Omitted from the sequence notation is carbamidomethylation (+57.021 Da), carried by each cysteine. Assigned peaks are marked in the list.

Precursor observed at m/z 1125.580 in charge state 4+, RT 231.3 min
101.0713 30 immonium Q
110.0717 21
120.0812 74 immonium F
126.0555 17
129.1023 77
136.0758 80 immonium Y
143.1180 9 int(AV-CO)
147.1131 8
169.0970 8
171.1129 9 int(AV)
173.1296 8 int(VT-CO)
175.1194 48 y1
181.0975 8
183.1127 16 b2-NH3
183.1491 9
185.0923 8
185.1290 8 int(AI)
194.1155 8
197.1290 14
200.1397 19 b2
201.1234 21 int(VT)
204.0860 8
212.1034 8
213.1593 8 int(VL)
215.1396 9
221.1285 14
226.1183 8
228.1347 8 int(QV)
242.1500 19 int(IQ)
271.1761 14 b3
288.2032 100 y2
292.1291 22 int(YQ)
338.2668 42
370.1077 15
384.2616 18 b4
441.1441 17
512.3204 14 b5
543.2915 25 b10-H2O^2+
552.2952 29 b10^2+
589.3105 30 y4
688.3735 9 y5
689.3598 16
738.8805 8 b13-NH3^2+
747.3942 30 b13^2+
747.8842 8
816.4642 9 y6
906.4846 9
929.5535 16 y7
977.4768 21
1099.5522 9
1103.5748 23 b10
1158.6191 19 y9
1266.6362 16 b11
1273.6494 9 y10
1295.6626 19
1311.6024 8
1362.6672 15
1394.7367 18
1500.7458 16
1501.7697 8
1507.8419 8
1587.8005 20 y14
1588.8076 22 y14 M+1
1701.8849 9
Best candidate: KAAIQTFQNTYQVLAVTFNDTSDQIISGGIDNDIKVWDLR at M+1 - 0.85
Chemical formula: C200H313N53O65
Monoisotopic mass: 4497.2816 Da
Share of listed intensity explained: 63%
Source protein: U5 small nuclear ribonucleoprotein 40 kDa protein (SNRNP40, Q96DI7)
Location: 184-223
Protein's organism: Homo sapiens
Precursor neutral mass: 4498.291 Da (M+1 peak)
Order not shown by the fragments: K1-A2, T6-T10, Q12-V13, L14-I26, S27-I30, N32-D33, W37-D38

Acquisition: This one is from Homo sapiens. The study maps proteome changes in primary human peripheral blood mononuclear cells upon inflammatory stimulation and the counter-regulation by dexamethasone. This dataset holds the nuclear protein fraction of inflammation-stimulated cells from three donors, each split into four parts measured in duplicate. Sample details: material: peripheral blood mononuclear cells; treatment: inflammatory stimulation; extract: nuclear proteins; method: Q Exactive LC-MS/MS. Cleavage enzyme: trypsin. MS2 fragmentation method: HCD.